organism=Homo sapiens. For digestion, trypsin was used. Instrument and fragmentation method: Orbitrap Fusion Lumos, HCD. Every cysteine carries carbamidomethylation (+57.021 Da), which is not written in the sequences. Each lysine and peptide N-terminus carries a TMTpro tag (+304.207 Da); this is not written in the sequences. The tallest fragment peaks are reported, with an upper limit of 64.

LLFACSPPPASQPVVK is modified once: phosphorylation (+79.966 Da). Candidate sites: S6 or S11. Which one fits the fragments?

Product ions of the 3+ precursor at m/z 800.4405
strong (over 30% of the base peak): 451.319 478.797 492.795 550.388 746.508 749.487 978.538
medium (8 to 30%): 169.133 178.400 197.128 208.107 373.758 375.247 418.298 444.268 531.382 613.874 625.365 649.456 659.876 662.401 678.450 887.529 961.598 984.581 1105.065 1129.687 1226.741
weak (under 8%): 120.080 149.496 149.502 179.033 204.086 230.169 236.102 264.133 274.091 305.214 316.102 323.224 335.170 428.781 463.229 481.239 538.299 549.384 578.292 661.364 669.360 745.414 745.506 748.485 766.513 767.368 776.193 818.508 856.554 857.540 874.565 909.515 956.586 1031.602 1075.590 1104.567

What is seen for y9^2+ at 613.874, y10^2+ at 662.401 and y6 at 961.598 fits S6 and does not fit S11. S6 is the modified position, so the peptide reads LLFACS[+79.9663]PPPASQPVVK.

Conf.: 99%
Peaks accounted for: Imm-F at 120.080, internal PV-CO at 169.133, internal PV at 197.128, intact tag at 305.214, y4^2+ at 373.758, b1 at 418.298, y1 at 451.319, internal PPASQ at 481.239, b2 at 531.382, y2 at 550.388, internal PPPASQ at 578.292, y9^2+ at 613.874, y3 at 649.456, y10^2+ at 662.401, b3 at 678.450, y4 at 746.508, b4 at 749.487, y5-NH3 at 857.540, y5 at 874.565, b5 at 909.515, y6 at 961.598, b6-H3PO4 at 978.538, b7-H3PO4 at 1075.590, y8 at 1129.687, y9 at 1226.741